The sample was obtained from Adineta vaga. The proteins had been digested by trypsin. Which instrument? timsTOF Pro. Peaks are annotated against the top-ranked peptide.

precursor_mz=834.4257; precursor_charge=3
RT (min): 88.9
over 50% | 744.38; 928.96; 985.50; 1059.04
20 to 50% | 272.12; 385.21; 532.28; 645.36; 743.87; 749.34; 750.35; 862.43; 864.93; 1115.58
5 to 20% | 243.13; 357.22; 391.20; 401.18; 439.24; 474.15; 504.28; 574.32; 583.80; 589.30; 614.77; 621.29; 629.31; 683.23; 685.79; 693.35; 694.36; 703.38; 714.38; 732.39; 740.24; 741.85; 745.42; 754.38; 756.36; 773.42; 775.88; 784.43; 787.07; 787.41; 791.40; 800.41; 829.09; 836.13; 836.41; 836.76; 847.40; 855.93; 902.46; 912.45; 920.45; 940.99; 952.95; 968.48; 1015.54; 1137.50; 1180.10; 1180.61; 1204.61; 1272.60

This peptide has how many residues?
A total of 21 residues.

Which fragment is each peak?
621.29 = y5; 749.34 = y6; 862.43 = y7; 1272.60 = y10; 693.35 = y11^2; 743.87 = y12^2; 800.41 = y13^2; 864.93 = y14^2; 928.96 = y15^2; 985.50 = y16^2; 1059.04 = y17^2; 1115.58 = y18^2; 1180.10 = y19^2; 787.07 = y19^3; 272.12 = b3; 385.21 = b4; 532.28 = b5; 645.36 = b6; 773.42 = b7; 902.46 = b8; 1015.54 = b9; 940.99 = b16^2; 791.40 = y13-H2O^2; 855.93 = y14-H2O^2; 920.45 = y15-NH3^2; 504.28 = a5; 745.42 = a7; 787.41 = y19^3 isotope; 1180.61 = y19^2 isotope

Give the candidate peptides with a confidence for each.
AAELFIQELTIHSWLQTEESR
Certainty: 0.99
Lower-ranked matches: none in contention